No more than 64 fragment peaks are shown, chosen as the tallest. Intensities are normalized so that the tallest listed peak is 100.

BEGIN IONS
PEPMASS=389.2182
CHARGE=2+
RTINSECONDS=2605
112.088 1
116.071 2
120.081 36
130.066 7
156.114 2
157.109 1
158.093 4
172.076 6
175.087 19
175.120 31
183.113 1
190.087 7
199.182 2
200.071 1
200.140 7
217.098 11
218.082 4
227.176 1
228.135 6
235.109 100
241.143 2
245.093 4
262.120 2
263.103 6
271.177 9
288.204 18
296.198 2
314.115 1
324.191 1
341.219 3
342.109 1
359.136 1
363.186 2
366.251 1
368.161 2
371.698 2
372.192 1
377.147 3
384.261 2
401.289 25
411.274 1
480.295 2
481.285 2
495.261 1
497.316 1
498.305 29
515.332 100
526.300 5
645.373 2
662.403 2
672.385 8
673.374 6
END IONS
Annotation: 175.120 y1+ +R, 288.204 y2+ +L, 401.289 y3+ +L, 515.332 y4+ +N, 662.403 y5+ +F, 263.103 b2+ +DF, 377.147 b3+ +N, 157.109 y1-H2O+, 158.093 y1-NH3+, 271.177 y2-NH3+, 384.261 y3-NH3+, 498.305 y4-NH3+, 645.373 y5-NH3+, 245.093 b2-H2O+, 359.136 b3-H2O+, 235.109 a2+, 199.182 int LL-CO, 200.140 int NL-CO, 227.176 int LL, 228.135 int NL, 262.120 int FN, 341.219 int NLL, 112.088 imm. R-NH3, 120.081 imm. F
Match: DFNLLR
Confidence: very low
Lower-ranked matches: DFNLIR, very low; DFNIIR, very low
Observed mass: 776.422 Da

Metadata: organism=Homo sapiens. The enzyme used for digestion was trypsin. Fragmentation type: HCD.